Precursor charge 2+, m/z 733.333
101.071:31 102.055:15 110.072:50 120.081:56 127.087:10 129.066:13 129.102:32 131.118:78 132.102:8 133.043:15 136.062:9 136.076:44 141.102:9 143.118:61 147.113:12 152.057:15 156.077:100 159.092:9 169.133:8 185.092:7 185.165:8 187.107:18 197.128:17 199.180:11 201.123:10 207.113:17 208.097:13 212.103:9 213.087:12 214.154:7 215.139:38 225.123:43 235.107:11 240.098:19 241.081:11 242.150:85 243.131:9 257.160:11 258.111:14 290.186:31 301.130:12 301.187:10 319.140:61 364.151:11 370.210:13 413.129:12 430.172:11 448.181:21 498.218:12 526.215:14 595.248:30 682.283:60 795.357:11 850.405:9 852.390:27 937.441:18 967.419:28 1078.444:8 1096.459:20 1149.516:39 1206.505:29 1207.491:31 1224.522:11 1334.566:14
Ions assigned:
156.08  y1 +H
319.14  y2 +Y
448.18  y3 +E
595.25  y4 +F
682.28  y5 +S
795.36  y6 +I
852.39  y7 +G
967.42  y8 +D
1096.46  y9 +E
1224.52  y10 +Q
242.15  b2 +LQ
370.21  b3 +Q
301.13  y2-18
430.17  y3-18
1078.44  y9-18
1206.51  y10-18
1207.49  y10-17
1334.57  y11-18
225.12  b2-17
214.15  a2
201.12  internal-IS
207.11  internal-SF-28
235.11  internal-SF
240.10  internal-QE-18
258.11  internal-QE
364.15  internal-SFE
101.07  Imm-Q
102.06  Imm-E
110.07  Imm-H
120.08  Imm-F
136.08  Imm-Y
Best match: LQQEDGISFEYH
Match confidence: firm
Modifications: none; Formula: C65H92N16O23; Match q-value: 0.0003; Protein match: Carboxypeptidase E (Cpe, Q00493); Stretches of unproven order: L1-Q2

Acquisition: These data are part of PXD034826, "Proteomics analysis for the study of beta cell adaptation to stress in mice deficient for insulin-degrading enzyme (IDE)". Sampled organism(s): Mus musculus. Sample details: strain: NOD; material: pancreatic islets. Proteolytic enzyme: trypsin. Source instrument: timsTOF. Fragment m/z values are singly charged equivalents where a charge could be assigned, and as recorded otherwise.